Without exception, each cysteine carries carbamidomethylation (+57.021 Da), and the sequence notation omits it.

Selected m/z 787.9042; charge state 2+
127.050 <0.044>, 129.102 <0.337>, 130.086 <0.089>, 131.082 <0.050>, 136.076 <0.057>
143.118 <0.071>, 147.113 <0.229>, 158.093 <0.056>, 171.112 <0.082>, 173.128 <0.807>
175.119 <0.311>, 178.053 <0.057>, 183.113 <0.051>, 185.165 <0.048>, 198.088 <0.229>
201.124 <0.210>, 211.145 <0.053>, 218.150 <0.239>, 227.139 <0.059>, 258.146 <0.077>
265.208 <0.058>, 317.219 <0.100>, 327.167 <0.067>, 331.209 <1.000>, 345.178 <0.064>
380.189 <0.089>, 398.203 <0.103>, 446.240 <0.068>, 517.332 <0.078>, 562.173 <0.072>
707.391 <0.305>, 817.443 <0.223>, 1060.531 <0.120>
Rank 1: SIGSAVDQGNESIVAK (prob. 0.99)
Elemental formula: C65H111N19O26
Calculated monoisotopic mass: 1573.7948 Da
Error: -0.6 ppm
Explained intensity: 54%
Cleavages seen: 9 of 15
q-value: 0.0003
Taxon: Homo sapiens
Order taken from the database: S1-I2, A5-V6, D7-Q8, G9-E11, S12-I13
Peaks accounted for: y_1 147.113 | y_2 218.150 | y_3 317.219 | y_5 517.332 | y_8 817.443 | y_10 1060.531 | b_2 201.124 | b_3 258.146 | b_4 345.178 | y_1-H2O 129.102 | y_1-NH3 130.086 | b_2-H2O 183.113 | b_4-H2O 327.167 | b_5-H2O 398.203 | a_2 173.128 | internal IG-CO 143.118 | internal IG 171.112

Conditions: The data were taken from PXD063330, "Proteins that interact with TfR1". The sample was sourced from Homo sapiens. Sample conditions: material: cell lysate immunoprecipitate; genotype: stable Flag-TfR1 expression; treatment: anti-Flag pull-down (bait Flag-TfR1); extract: anti-Flag immunoprecipitation, gel-excised tryptic digest. enzyme=trypsin. MS instrument: Q Exactive | fragmentation: HCD.